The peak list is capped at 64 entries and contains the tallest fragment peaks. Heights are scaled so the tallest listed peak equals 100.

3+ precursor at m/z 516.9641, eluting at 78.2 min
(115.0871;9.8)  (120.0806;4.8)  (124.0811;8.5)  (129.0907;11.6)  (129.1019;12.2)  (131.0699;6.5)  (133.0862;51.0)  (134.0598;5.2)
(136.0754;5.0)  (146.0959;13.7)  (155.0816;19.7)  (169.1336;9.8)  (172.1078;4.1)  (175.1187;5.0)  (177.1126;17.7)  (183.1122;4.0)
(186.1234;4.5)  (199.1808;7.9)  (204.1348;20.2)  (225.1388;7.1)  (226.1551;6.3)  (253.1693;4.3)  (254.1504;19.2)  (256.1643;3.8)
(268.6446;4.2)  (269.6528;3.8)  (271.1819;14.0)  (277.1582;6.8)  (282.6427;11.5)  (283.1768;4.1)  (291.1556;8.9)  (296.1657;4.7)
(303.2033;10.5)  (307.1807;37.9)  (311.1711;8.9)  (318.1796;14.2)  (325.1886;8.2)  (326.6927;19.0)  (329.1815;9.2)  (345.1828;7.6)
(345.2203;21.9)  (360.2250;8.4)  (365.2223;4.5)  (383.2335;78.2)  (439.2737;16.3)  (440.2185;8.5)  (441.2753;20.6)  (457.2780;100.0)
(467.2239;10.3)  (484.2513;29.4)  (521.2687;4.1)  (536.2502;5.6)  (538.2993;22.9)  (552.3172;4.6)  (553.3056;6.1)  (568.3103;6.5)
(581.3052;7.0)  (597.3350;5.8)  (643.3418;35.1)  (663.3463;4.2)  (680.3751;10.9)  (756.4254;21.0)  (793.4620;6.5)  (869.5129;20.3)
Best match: (+26)-TKNNPVLIGEPGVGK [80%]; or none of these [20%]
Fragment matches: 457.2780 is y5 | 643.3418 is y7 | 484.2513 is b4 | 538.2993 is b10-NH3(2+) | 756.4254 is y8 | 869.5129 is y9 | 204.1348 is y2 | 254.1504 is PGV internal | 129.1019 is y1-H2O | 282.6427 is b5-NH3(2+) | 680.3751 is b6 | 303.2033 is y3 | 467.2239 is b4-NH3 | 291.1556 is b5(2+) | 311.1711 is NPV internal | 360.2250 is y4 | 581.3052 is b5 | 793.4620 is b7 | 568.3103 is y6-H2O | 186.1234 is y2-H2O | 663.3463 is b6-NH3 | 256.1643 is b2

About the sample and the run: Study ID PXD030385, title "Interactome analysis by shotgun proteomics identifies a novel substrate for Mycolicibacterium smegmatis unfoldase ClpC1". Sample organism: Mycolicibacterium smegmatis MC2 155. The proteins were cleaved with trypsin. Measurements were performed with Q Exactive as the instrument.